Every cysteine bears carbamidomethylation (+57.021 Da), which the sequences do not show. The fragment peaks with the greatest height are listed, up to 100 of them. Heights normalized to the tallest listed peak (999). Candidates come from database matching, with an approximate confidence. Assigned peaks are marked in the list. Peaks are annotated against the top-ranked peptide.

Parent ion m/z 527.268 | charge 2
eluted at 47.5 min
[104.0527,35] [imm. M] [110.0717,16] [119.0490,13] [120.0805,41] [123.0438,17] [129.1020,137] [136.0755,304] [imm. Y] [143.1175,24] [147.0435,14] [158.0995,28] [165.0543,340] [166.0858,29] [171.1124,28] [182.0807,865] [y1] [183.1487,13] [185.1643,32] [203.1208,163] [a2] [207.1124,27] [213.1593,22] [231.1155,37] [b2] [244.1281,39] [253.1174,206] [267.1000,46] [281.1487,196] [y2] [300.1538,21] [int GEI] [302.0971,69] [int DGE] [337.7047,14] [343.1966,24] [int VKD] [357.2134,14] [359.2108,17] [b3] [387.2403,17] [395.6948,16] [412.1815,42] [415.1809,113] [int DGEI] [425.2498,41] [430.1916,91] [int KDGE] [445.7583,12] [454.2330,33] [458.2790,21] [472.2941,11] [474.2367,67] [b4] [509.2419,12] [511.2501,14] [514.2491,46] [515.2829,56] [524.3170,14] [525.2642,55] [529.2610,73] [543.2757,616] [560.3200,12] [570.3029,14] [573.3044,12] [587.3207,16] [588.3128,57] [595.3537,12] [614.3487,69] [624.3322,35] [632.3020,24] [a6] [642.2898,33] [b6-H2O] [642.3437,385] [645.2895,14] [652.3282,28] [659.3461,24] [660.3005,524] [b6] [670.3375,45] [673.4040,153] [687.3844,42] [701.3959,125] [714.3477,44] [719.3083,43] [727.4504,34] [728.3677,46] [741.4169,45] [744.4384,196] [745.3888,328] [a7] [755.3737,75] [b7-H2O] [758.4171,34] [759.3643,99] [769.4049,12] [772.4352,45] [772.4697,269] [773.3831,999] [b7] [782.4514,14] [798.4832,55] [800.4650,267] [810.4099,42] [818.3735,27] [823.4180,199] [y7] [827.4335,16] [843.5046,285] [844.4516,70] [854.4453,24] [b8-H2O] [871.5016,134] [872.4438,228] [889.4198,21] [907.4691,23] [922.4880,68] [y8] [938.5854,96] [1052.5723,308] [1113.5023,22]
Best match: MVKDGEIVY
Confidence: 99%
Modified residues: none
Share of listed intensity explained: 43%
Backbone bonds with an ion: 7 of 8
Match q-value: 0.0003
Protein match: E3 ubiquitin-protein ligase HERC2 (HERC2, O95714)
Precursor neutral mass: 1052.521 Da
Order taken from the database: G5-E6

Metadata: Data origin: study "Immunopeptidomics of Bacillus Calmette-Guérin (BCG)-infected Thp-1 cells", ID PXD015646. The sample: organism: Homo sapiens infected with Mycobacterium bovis BCG; strain: THP-1; material: macrophage-like cells (PMA-differentiated); treatment: infection with BCG-GFP; extract: HLA class I-bound peptides (W6/32 immunoprecipitation); fraction: pooled odd HPLC fractions. Note that the peptides were measured with no protease digestion. Tandem mass spectra were obtained on Orbitrap Fusion Lumos.